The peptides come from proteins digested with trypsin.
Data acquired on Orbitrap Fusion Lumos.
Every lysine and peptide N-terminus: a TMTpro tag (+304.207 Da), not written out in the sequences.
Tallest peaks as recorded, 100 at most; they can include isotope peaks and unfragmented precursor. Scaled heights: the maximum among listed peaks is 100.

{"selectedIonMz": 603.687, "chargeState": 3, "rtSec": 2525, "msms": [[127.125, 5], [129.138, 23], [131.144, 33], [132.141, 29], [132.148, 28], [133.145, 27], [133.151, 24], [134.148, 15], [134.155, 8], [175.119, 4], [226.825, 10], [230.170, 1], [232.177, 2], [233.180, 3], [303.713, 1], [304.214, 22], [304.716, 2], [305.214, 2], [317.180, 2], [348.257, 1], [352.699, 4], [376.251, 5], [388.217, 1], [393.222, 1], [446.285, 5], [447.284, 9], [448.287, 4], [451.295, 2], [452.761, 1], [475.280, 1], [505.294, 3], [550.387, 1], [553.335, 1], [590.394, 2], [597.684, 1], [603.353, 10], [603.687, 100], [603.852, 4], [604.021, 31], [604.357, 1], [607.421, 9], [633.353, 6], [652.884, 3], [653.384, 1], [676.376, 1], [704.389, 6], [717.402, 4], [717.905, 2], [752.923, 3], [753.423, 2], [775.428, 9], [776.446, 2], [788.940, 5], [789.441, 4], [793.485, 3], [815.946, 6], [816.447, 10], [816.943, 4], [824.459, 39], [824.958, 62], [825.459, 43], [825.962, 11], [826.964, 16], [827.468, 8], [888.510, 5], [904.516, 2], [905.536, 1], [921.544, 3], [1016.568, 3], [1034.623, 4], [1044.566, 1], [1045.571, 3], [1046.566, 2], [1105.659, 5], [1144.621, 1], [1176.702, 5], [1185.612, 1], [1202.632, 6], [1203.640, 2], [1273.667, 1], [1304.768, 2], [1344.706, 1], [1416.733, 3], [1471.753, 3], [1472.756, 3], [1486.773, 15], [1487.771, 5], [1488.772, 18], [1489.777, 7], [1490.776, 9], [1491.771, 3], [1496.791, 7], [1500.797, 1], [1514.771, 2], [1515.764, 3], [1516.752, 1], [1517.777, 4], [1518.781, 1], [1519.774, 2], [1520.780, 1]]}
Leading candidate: AEQAALQADKR
Estimated probability: 99%
Modifications: only the fixed ones | Formula: C65[13C]14H135N19[15N]4O24 | Bonds covered: 9 of 10 | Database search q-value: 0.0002 | Measured neutral mass: 1808.039 Da | Order not fixed by the main ion series: A8-D9
Assigned peaks: 127.125 = reporter ion | 129.138 = reporter ion | 131.144 = reporter ion | 132.141 = reporter ion | 132.148 = reporter ion | 133.145 = reporter ion | 133.151 = reporter ion | 134.148 = reporter ion | 134.155 = reporter ion | 175.119 = y1 | 304.214 = y2^2 | 304.716 = y2^2 isotope | 305.214 = tag ion | 348.257 = a1 | 376.251 = b1 | 452.761 = y5-NH3^2 | 505.294 = b2 | 553.335 = y7^2 | 590.394 = y2-NH3 | 597.684 = precursor-H2O^3 | 603.687 = precursor^3 | 604.021 = precursor^3 isotope | 604.357 = precursor^3 2nd isotope | 607.421 = y2 | 633.353 = b3 | 652.884 = y9^2 | 653.384 = y9^2 isotope | 704.389 = b4 | 717.402 = y10^2 | 717.905 = y10^2 isotope | 775.428 = b5 | 793.485 = y4 | 888.510 = b6 | 904.516 = y5-NH3 | 921.544 = y5 | 1016.568 = b7 | 1034.623 = y6 | 1105.659 = y7 | 1176.702 = y8 | 1185.612 = b9-NH3 | 1202.632 = b9 | 1203.640 = b9 isotope | 1304.768 = y9